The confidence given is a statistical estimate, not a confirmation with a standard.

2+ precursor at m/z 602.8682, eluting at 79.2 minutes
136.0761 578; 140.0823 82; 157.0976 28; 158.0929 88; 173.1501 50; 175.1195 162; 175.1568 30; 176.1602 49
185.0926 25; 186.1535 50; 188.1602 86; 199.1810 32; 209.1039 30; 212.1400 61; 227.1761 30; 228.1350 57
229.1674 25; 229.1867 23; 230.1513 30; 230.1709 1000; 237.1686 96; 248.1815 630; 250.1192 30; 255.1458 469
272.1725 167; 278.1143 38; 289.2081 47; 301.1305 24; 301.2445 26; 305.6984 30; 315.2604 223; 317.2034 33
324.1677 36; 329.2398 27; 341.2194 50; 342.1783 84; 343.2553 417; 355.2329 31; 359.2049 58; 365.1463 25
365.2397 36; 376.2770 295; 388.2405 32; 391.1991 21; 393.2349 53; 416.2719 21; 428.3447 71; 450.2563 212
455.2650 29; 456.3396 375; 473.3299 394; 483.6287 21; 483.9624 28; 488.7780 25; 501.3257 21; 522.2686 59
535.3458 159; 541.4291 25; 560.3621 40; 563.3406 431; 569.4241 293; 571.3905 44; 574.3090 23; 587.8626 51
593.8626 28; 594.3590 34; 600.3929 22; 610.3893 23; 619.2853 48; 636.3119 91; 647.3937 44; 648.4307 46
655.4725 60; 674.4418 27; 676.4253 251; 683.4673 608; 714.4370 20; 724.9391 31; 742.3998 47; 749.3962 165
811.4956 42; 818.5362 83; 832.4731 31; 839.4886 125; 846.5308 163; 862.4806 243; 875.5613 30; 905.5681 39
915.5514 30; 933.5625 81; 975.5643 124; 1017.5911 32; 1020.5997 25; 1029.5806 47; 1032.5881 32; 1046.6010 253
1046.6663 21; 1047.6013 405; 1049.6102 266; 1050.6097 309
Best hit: [TMT6plex]-LILNYSPR
Certainty: confident, 99%
Modifications: a TMT 6/10/11-plex tag on the N-terminus; Intensity explained: 50%; Backbone bonds with an ion: 7 of 7; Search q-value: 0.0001; Source protein: Tenascin-R (Tnr, Q8BYI9); Precursor neutral mass: 1203.722 Da
Assignments: 175.1195 y(1), 272.1725 y(2), 359.2049 y(3), 522.2686 y(4), 636.3119 y(5), 749.3962 y(6), 862.4806 y(7), 343.2553 b(1), 456.3396 b(2), 569.4241 b(3), 683.4673 b(4), 846.5308 b(5), 933.5625 b(6), 158.0929 y(1)-17, 255.1458 y(2)-17, 342.1783 y(3)-17, 619.2853 y(5)-17, 915.5514 b(6)-18, 315.2604 a(1), 428.3447 a(2), 541.4291 a(3), 655.4725 a(4), 818.5362 a(5), 905.5681 a(6), 593.8626 p-18^2+, 594.3590 p-17^2+, 341.2194 int ILN, 365.1463 int NYS, 391.1991 int LNY, 136.0761 imm. Y, 230.1709 tag ion

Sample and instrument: This sample is of Mus musculus origin. Experimental condition: material: spinal cord, Triton X-100 insoluble fraction; extract: 0.5% Triton X-100 insoluble fraction. Digestion protease: trypsin. Tandem mass spectra were obtained on Orbitrap Fusion Lumos.